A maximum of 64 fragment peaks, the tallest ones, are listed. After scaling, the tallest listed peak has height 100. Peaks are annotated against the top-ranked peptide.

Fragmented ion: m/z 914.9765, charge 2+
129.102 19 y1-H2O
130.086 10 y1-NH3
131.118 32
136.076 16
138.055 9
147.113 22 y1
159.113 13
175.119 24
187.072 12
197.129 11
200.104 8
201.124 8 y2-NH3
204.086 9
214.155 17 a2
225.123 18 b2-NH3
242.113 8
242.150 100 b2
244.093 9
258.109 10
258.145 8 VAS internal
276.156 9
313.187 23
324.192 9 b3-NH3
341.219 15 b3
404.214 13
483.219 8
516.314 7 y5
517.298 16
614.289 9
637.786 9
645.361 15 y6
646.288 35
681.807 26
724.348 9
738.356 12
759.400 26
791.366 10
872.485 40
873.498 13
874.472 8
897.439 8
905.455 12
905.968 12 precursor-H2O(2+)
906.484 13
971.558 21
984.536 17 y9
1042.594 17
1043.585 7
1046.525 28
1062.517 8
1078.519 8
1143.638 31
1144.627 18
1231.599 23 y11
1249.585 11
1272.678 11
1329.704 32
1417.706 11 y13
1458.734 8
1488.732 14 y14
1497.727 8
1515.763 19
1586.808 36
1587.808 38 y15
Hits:
* QLVASVSC[+57.0215]PELEGQIAK [90%]
* LQVASVSC[+57.0215]PELEGQIAK [5%]
PTMs: carbamidomethylation on C8 | Molecular formula: C78H133N21O27S | Monoisotopic mass: 1827.9400 Da | Error: -0.9 ppm | Intensity explained: 34% | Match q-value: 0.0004 | Protein match: Nesprin-2 (SYNE2, Q8WXH0) | Taxon: Homo sapiens
Looks chimeric with: IQAGEGETAVLNQLQEK (2+, m/z 914.48): 276.156: y2, 313.187: b3, 404.214: y3, 517.298: y4, 759.400: y6, 872.485: y7, 971.558: y8, 1042.594: y9, 1143.638: y10, 1272.678: y11, 1329.704: y12, 1515.763: y14, 1586.808: y15

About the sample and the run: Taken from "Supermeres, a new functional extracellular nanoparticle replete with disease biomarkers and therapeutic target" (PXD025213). Sample: Homo sapiens. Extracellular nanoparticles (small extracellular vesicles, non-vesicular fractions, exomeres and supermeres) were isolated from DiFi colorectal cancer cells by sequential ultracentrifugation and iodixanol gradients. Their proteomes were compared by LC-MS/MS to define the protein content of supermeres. The proteins were cleaved with trypsin. Fragmentation: HCD; instrument: Q Exactive Plus.